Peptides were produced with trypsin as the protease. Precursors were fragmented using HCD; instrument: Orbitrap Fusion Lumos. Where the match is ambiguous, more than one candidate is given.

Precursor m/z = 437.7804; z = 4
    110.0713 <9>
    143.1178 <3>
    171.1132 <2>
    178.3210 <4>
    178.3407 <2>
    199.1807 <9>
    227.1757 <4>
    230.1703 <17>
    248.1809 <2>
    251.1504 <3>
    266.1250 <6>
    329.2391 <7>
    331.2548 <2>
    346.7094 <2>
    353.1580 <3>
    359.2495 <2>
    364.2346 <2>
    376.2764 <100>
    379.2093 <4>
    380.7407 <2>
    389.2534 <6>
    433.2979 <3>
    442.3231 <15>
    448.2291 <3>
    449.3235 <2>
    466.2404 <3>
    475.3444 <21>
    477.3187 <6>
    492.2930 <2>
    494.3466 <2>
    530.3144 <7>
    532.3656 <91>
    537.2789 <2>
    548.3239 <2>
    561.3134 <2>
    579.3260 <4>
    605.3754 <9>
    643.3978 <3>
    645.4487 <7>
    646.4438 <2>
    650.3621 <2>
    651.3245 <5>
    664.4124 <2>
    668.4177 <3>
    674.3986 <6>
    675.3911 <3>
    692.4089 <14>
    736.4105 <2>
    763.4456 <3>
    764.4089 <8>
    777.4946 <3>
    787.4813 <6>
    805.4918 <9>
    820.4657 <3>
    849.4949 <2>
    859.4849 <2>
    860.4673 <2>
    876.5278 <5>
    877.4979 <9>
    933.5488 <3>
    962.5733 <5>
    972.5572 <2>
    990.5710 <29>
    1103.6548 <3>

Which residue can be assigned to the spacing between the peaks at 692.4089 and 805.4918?
With a residue mass of 113.0841, leucine or isoleucine (L/I) matches the gap of 113.0829.

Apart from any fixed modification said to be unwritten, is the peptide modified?
Yes. To be listed: a TMT 6/10/11-plex tag on K15.

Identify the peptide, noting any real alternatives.
LLIHQSLAGGIIGVK(tmt)
Probability correct: 99%
Alternative assignments: nothing close

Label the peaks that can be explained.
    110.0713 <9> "immonium H"
    143.1178 <3> "GI-CO internal"
    171.1132 <2> "GI internal"
    178.3210 <4> "n/a"
    178.3407 <2> "n/a"
    199.1807 <9> "a2"
    227.1757 <4> "b2"
    230.1703 <17> "cleaved tag"
    248.1809 <2> "n/a"
    251.1504 <3> "IH internal"
    266.1250 <6> "HQ internal"
    329.2391 <7> "n/a"
    331.2548 <2> "n/a"
    346.7094 <2> "b6 2+"
    353.1580 <3> "HQS internal"
    359.2495 <2> "y1-NH3"
    364.2346 <2> "LIH internal"
    376.2764 <100> "y1"
    379.2093 <4> "IHQ internal"
    380.7407 <2> "n/a"
    389.2534 <6> "n/a"
    433.2979 <3> "n/a"
    442.3231 <15> "n/a"
    448.2291 <3> "n/a"
    449.3235 <2> "a4"
    466.2404 <3> "IHQS internal"
    475.3444 <21> "y2"
    477.3187 <6> "b4"
    492.2930 <2> "LIHQ internal"
    494.3466 <2> "n/a"
    530.3144 <7> "n/a"
    532.3656 <91> "y3"
    537.2789 <2> "n/a"
    548.3239 <2> "n/a"
    561.3134 <2> "n/a"
    579.3260 <4> "n/a"
    605.3754 <9> "b5"
    643.3978 <3> "n/a"
    645.4487 <7> "y4"
    646.4438 <2> "n/a"
    650.3621 <2> "n/a"
    651.3245 <5> "n/a"
    664.4124 <2> "a6"
    668.4177 <3> "n/a"
    674.3986 <6> "b6-H2O"
    675.3911 <3> "n/a"
    692.4089 <14> "b6"
    736.4105 <2> "n/a"
    763.4456 <3> "n/a"
    764.4089 <8> "n/a"
    777.4946 <3> "a7"
    787.4813 <6> "b7-H2O"
    805.4918 <9> "b7"
    820.4657 <3> "n/a"
    849.4949 <2> "n/a"
    859.4849 <2> "n/a"
    860.4673 <2> "n/a"
    876.5278 <5> "b8"
    877.4979 <9> "n/a"
    933.5488 <3> "b9"
    962.5733 <5> "a10"
    972.5572 <2> "b10-H2O"
    990.5710 <29> "b10"
    1103.6548 <3> "b11"

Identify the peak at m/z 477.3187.
m/z 477.3187 is b4: the first 4 residues (LLIH), charge 1+.

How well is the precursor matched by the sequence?
m/z calculated: 437.7803. Resulting error: +0.1 ppm.

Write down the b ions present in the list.
b2, b4, b5, b6, b7, b8, b9, b10 and b11.